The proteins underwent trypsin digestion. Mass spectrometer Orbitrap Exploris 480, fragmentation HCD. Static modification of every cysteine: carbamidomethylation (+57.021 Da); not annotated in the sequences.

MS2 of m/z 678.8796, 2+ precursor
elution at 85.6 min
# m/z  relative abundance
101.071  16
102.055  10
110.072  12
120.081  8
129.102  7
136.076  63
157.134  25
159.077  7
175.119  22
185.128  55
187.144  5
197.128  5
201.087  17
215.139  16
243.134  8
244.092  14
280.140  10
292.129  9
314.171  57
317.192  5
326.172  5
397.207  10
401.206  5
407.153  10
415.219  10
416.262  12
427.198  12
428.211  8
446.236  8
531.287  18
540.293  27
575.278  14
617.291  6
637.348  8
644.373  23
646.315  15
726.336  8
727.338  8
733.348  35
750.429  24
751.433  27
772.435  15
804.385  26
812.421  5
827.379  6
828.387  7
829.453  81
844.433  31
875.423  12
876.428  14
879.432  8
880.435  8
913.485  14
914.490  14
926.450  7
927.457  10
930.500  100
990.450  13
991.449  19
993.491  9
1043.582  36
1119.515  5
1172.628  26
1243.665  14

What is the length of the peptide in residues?
Its length is 12 residues.

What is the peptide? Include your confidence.
IAELTGQLDQLR [very high]

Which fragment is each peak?
imm(Q): 101.071
imm(E): 102.055
a2: 157.134
internal-TG: 159.077
y1: 175.119
b2: 185.128
internal-LT-CO: 187.144
internal-LT-H2O: 197.128
internal-AE: 201.087
internal-LT: 215.139
internal-EL: 243.134
internal-DQ: 244.092
b3: 314.171
internal-ELTG: 401.206
internal-AELT: 415.219
y3: 416.262
y4: 531.287
y5: 644.373
y6: 772.435
y7-NH3: 812.421
y7: 829.453
y8: 930.500
y9: 1043.582
y10: 1172.628
y11: 1243.665
Likely also present: AAHFLPLYQDAASAEEAAR [z=3] - b3 280.140, y3 317.192, y4 446.236, b5 540.293, y5 575.278, b6 637.348, y6 646.315, y7 733.348, b7 750.429, y8 804.385, y9 875.423, y10 990.450